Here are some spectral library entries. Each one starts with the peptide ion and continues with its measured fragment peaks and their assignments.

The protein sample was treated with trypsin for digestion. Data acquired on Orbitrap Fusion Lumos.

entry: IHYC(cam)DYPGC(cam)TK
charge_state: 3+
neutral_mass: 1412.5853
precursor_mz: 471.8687
mz: [136.075, 562.264, 500.282, 187.144, 251.149, 689.271, 110.071, 636.344, 465.211, 129.102, 278.095, 537.277, 414.213, 710.390, 175.119, 244.165, 727.408, 315.112, 343.197, 576.187, 253.227, 147.113, 354.175, 101.071, 924.446, 258.144, 166.061, 599.351, 281.221, 215.138, 374.215, 171.076, 546.249, 133.043, 408.190, 234.124, 701.363, 248.160, 226.119, 275.171, 301.129, 700.365, 250.644, 439.131, 306.091, 609.347, 178.191, 187.162, 709.397, 483.250, 598.263, 306.155, 130.086, 416.160, 120.081, 386.206, 200.139, 119.049, 574.241, 158.092, 455.265, 324.166, 181.096, 143.117, 544.256, 228.134, 522.319, 348.122, 619.314, 183.113, 242.150, 239.112, 368.254, 213.158, 520.252, 155.081, 1401.452, 185.164, 836.388, 211.143, 852.343, 1353.428, 229.129, 1290.948, 183.150, 211.181, 223.155, 1204.661, 143.082, 131.081, 182.130, 102.000, 113.070, 146.329, 144.622, 141.330, 142.842, 142.123, 115.086, 116.070]
i: [100, 95, 69, 69, 39, 32, 30, 29, 29, 25, 24, 24, 23, 19, 15, 14, 13, 13, 11, 11, 10, 10, 9, 9, 8, 8, 8, 8, 8, 7, 7, 7, 7, 7, 7, 7, 7, 6, 6, 6, 6, 6, 6, 6, 5, 5, 5, 5, 5, 5, 5, 5, 5, 5, 4, 4, 4, 4, 4, 4, 4, 4, 4, 4, 4, 4, 3, 3, 3, 3, 3, 3, 3, 3, 3, 3, 3, 3, 3, 3, 3, 3, 3, 3, 3, 3, 3, 2, 2, 2, 2, 2, 2, 2, 2, 2, 2, 2, 2, 2]
ann: ["imm(Y)", "y5", null, null, "b2", "b5", "imm(H)", null, "y4", "y1-H2O", null, null, "b3", null, null, null, null, "internal-PGC(cam)", null, "internal-HYC(cam)D", null, "y1", null, null, null, null, null, null, null, null, null, null, "a4", "imm(C(cam))", "y3", null, null, "y2", null, null, null, null, null, "internal-YC(cam)D", null, null, null, null, null, null, null, null, "y1-NH3", "internal-PGC(cam)T", null, null, null, null, "b4", null, null, null, null, null, "y5-H2O", null, null, null, null, null, null, null, null, null, null, null, null, null, null, null, null, null, null, null, null, null, "a2", null, null, null, null, null, null, null, null, null, null, null, null, "y2-NH3++"]
Certainty: secure

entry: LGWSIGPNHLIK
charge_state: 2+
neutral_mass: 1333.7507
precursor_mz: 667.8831
mz: [778.455, 159.091, 978.569, 891.539, 632.349, 721.433, 519.266, 426.212, 444.223, 147.113, 244.108, 129.102, 719.382, 357.190, 130.065, 331.139, 1147.624, 832.468, 130.086, 1075.568, 187.086, 491.272, 260.197, 761.430, 274.118, 171.112, 745.433, 309.155, 962.485, 604.358, 406.184, 510.341, 313.129, 216.112, 462.243, 961.546, 353.218, 1221.680, 120.081, 173.127, 297.155, 349.161, 1164.650, 132.081, 1221.662, 110.071, 373.281, 256.108, 575.331, 416.231, 512.288, 489.790, 389.731, 529.309, 943.520, 615.322, 201.123, 502.240, 410.240, 582.833, 315.166, 143.118, 539.293, 327.165, 344.146, 399.200, 1047.571, 934.493, 257.091, 251.149, 239.175, 214.082, 204.134, 425.252, 804.475, 587.331, 917.383, 704.402, 606.298, 624.382, 760.443, 1188.659, 583.326, 769.316, 701.373, 691.390, 815.442, 225.098, 511.295, 1169.476, 199.181, 494.277, 574.221, 183.092, 227.175, 202.083, 228.113, 240.135, 229.130, 196.073]
i: [100, 91, 60, 42, 31, 28, 26, 20, 16, 15, 13, 12, 10, 10, 10, 9, 8, 8, 8, 8, 8, 8, 8, 8, 7, 7, 7, 7, 7, 7, 6, 6, 6, 5, 5, 5, 5, 5, 4, 4, 4, 4, 4, 4, 4, 4, 4, 4, 4, 4, 4, 3, 3, 3, 3, 3, 3, 3, 3, 3, 3, 3, 3, 3, 3, 3, 2, 2, 2, 2, 2, 2, 2, 2, 2, 2, 2, 2, 2, 2, 2, 2, 2, 2, 2, 2, 2, 2, 2, 2, 2, 2, 2, 2, 2, 1, 1, 1, 1, 1]
ann: ["y7", "imm(W)", "y9", "y8", null, "y6", null, "b4-H2O", "b4", "y1", "internal-GW", "y1-H2O", null, "b3", null, "internal-GWS", "y10-NH3", null, "y1-NH3", "b10", null, null, "y2", "y7-NH3", "internal-WS", "b2", null, null, "b9", null, "internal-GPNH", "y4", "internal-GWS-H2O", "internal-GW-CO", "internal-PNHL", "y9-NH3", null, "y11", null, "internal-SI-CO", null, "internal-PNH", "y10", null, null, "imm(H)", "y3", "internal-WS-H2O", "internal-PNHLI", "a4", null, "y9++", "y7++", null, null, null, "internal-SI", null, null, "y10++", null, "a2", "b5-H2O", null, null, null, "a10", "a9", null, "internal-HL", null, null, null, null, null, null, null, "y6-NH3", null, "y5", null, "b11", null, null, null, null, null, null, null, null, "internal-LI-CO", null, null, null, "internal-LI", null, null, null, null, null]
Certainty: secure

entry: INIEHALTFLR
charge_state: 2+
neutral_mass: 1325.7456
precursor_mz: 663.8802
mz: [246.127, 996.462, 857.497, 403.164, 1109.547, 274.122, 120.081, 925.424, 215.139, 243.134, 133.043, 986.541, 796.382, 720.441, 228.135, 681.356, 1472.689, 229.100, 1325.620, 553.262, 1099.627, 424.220, 155.118, 649.404, 346.139, 1213.669, 129.102, 102.055, 161.038, 330.165, 147.113, 233.165, 364.149, 217.082, 459.223, 310.176, 1585.771, 1224.635, 907.412, 183.113, 201.106, 136.076, 979.443, 248.123, 441.209, 199.071, 516.249, 257.095, 130.086, 244.133, 207.113, 477.235, 235.108, 197.128, 779.344, 110.071, 850.359, 536.320, 200.139, 372.191, 175.119, 1238.592, 217.099, 687.298, 341.219, 861.377, 535.251, 386.138, 588.267, 390.204, 355.162, 225.123, 1220.580, 1092.521, 189.087, 356.219, 312.155, 1716.817, 573.246, 385.153, 1454.678, 570.253, 714.315, 645.295, 1238.583, 116.017, 1696.803, 407.197, 732.331, 211.108, 963.444, 401.202, 518.225, 1220.567, 337.146, 902.408, 650.282, 536.241, 1308.593, 800.381]
i: [100, 47, 31, 30, 27, 25, 24, 22, 22, 22, 20, 19, 19, 18, 18, 17, 16, 16, 15, 11, 11, 10, 10, 10, 10, 10, 9, 9, 8, 8, 8, 7, 7, 7, 7, 7, 7, 7, 7, 7, 6, 6, 5, 5, 5, 5, 5, 5, 5, 5, 5, 5, 5, 5, 5, 4, 4, 4, 4, 4, 4, 4, 4, 4, 4, 4, 4, 3, 3, 3, 3, 3, 3, 3, 3, 3, 3, 3, 3, 3, 3, 3, 3, 3, 3, 3, 3, 2, 2, 2, 2, 2, 2, 2, 2, 2, 2, 2, 2, 2]
ann: [null, null, "y7", null, null, null, "imm(F)", null, null, null, null, "y8", null, "y6", "b2", null, null, null, null, null, "y9", null, null, "y5", null, "y10", null, "imm(E)", null, null, null, null, null, null, null, null, null, null, null, null, null, null, null, null, null, null, null, null, null, null, null, null, null, null, null, "imm(H)", null, "y4", "a2", null, "y1", null, null, null, "b3", null, null, null, null, null, null, null, null, null, null, null, null, null, null, null, null, null, null, null, null, null, null, null, null, "b2-NH3", null, null, null, null, null, null, null, null, null, null]
Certainty: secure

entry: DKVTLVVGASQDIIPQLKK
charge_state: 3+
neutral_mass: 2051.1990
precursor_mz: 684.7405
mz: [613.401, 226.118, 954.588, 129.102, 726.486, 818.424, 1297.739, 656.395, 755.462, 339.201, 839.565, 314.206, 1169.688, 343.198, 604.290, 931.513, 467.298, 883.510, 244.129, 717.374, 215.138, 1396.801, 325.186, 1032.556, 388.291, 1213.632, 216.097, 178.213, 331.124, 212.138, 812.481, 275.207, 147.113, 187.143, 1083.664, 1082.643, 296.196, 242.184, 649.377, 454.262, 240.135, 244.092, 323.172, 307.204, 209.092, 557.329, 244.165, 975.533, 1960.862, 572.265, 445.243, 558.248, 130.086, 120.080, 452.291, 491.224, 413.275, 411.185, 784.421, 1065.623, 331.198, 110.071, 1240.753, 638.386, 197.128, 1315.103, 532.823, 157.096, 341.180, 628.398, 713.410, 970.552, 542.331, 1171.649, 136.075, 201.123, 184.107, 213.159, 480.285, 444.244, 101.071, 459.180, 198.123, 185.163, 198.086, 175.119, 381.211, 211.022, 186.089, 169.588, 106.185, 110.096]
i: [100, 28, 23, 22, 22, 22, 16, 16, 14, 13, 12, 12, 12, 12, 11, 11, 11, 11, 10, 10, 10, 8, 8, 7, 7, 7, 7, 7, 6, 6, 6, 6, 5, 5, 5, 5, 5, 5, 5, 5, 5, 5, 5, 5, 5, 5, 4, 4, 4, 4, 4, 4, 4, 4, 4, 4, 4, 4, 4, 4, 3, 3, 3, 3, 3, 3, 3, 3, 3, 3, 3, 3, 3, 3, 3, 3, 3, 3, 3, 3, 3, 3, 3, 3, 2, 2, 2, 2, 2, 2, 2, 2]
ann: ["y5", "b2-H2O", "y8", "y1-H2O", "y6", null, "y12", "b6", "b7", "internal-IPQ", "y7", "internal-VTL", "y10", "b3", null, null, "internal-PQLK", "b9", "b2", null, "internal-TL", "y13", "b3-H2O", null, "y3", "b12", "internal-SQ", null, "internal-SQD", null, "b8", "y2", "y1", "internal-TL-CO", null, "y9", "internal-VTL-H2O", "internal-LK", "y12++", null, null, "internal-QD", null, "y5++", null, "b5", null, null, null, null, null, null, "y1-NH3", null, null, null, "internal-VTLV", null, null, "y9-NH3", null, null, null, "b6-H2O", "internal-TL-H2O", null, "y9-H2O++", "internal-VG", null, "a6", null, "b10", null, null, null, "internal-VT", null, "internal-LV", null, "b4", "imm(Q)", null, null, "internal-LV-CO", "internal-SQ-H2O", null, null, null, null, null, null, null]
Certainty: secure

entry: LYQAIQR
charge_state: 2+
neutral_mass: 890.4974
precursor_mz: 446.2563
mz: [129.102, 136.076, 615.356, 665.386, 487.298, 249.159, 764.453, 147.113, 891.555, 778.420, 102.055, 423.259, 175.119, 130.086, 260.196, 406.198, 183.150, 243.135, 598.339, 286.152, 101.071, 342.203, 416.260, 303.178, 453.268, 552.301, 275.103, 211.143, 299.176, 597.349, 247.107, 213.160, 534.298, 505.269, 438.267, 292.130, 272.176, 277.154, 633.364, 129.091, 110.071, 318.144, 477.273, 101.107, 201.123, 185.165, 228.171, 505.678, 120.081, 181.096, 883.274, 155.118, 758.632, 526.308, 155.081, 197.164, 210.162, 170.587, 151.526]
i: [100, 94, 92, 60, 56, 48, 42, 40, 36, 36, 26, 25, 22, 22, 20, 19, 19, 15, 14, 12, 12, 12, 11, 11, 10, 10, 10, 10, 10, 10, 9, 9, 9, 9, 9, 8, 8, 8, 8, 7, 6, 6, 6, 6, 5, 5, 5, 5, 5, 5, 4, 4, 4, 4, 4, 4, 4, 3, 3]
ann: [null, "imm(Y)", "y5", null, "y4", "a2", null, null, null, "y6", null, null, "y1", null, null, null, null, null, null, "y2-NH3", "imm(Q)", null, "y3", "y2", null, null, null, null, null, null, null, null, null, null, null, null, null, "b2", null, null, null, null, null, null, null, null, null, null, null, null, null, null, null, null, null, null, null, null, null]
Certainty: secure